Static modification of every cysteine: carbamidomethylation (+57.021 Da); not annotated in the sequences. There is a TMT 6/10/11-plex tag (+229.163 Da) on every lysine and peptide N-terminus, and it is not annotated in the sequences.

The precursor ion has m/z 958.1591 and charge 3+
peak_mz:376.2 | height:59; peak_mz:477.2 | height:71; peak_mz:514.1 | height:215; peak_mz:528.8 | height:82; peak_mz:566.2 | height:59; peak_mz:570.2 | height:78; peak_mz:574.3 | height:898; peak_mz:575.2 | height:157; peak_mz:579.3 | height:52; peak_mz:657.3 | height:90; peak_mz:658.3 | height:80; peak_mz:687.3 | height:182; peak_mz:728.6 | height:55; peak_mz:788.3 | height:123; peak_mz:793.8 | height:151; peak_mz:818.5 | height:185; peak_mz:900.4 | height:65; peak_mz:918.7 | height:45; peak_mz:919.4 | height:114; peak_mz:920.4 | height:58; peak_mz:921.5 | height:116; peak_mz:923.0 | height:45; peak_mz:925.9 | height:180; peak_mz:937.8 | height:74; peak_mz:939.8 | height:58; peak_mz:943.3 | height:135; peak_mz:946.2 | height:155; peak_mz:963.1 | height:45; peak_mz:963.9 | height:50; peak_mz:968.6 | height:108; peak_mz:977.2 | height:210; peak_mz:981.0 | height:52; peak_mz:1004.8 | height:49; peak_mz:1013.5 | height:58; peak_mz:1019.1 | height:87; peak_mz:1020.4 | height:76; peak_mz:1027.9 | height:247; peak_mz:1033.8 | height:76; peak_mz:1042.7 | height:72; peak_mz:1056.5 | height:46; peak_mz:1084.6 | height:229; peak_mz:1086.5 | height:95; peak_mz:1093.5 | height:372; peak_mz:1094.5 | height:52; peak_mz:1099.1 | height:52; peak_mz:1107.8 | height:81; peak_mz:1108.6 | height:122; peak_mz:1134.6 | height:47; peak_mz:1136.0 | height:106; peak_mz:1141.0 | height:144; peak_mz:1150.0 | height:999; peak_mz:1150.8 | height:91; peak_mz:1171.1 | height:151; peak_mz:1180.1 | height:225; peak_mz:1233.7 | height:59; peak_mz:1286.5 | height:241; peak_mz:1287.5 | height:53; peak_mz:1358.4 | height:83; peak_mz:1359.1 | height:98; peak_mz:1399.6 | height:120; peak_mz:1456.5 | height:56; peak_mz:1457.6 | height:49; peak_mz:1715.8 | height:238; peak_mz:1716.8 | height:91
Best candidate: NGLPYFSYDLGSGDTHTMIPTK
ID confidence: high
Next best: none close
Mods: only the fixed ones
Chemical formula: C124[13C]8H200N28[15N]2O39S
Bond coverage: 12 of 21
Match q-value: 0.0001
Protein match: Laminin subunit alpha-2 (LAMA2, P24043)
Observed mass: 2871.455 Da
Residues the ladder does not order: N1-L3, P4-F6, S7-D9, G11-D14
Peak labels:
m/z 376.2: y1
m/z 477.2: y2
m/z 514.1: b3
m/z 528.8: y7 2+
m/z 574.3: y3
m/z 575.2: y3 isotope
m/z 579.3: y8 2+
m/z 687.3: y4
m/z 793.8: y13 2+
m/z 818.5: y5
m/z 919.4: y6
m/z 920.4: y6 isotope
m/z 921.5: b6
m/z 968.6: b16-H2O 2+
m/z 977.2: b16 2+
m/z 1019.1: b17-H2O 2+
m/z 1027.9: b17 2+
m/z 1056.5: y7
m/z 1084.6: b18-H2O 2+
m/z 1093.5: b18 2+
m/z 1141.0: b19-H2O 2+
m/z 1150.0: b19 2+
m/z 1171.1: y19-H2O 2+
m/z 1180.1: y19 2+
m/z 1286.5: b9
m/z 1287.5: b9 isotope
m/z 1399.6: b10
m/z 1715.8: b14
m/z 1716.8: b14 isotope

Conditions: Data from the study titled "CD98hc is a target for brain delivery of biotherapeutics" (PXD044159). Taxonomy: Homo sapiens. Digestion enzyme: trypsin. Which instrument and fragmentation? Orbitrap Fusion and CID. Fragment tolerance: 0.5 m/z.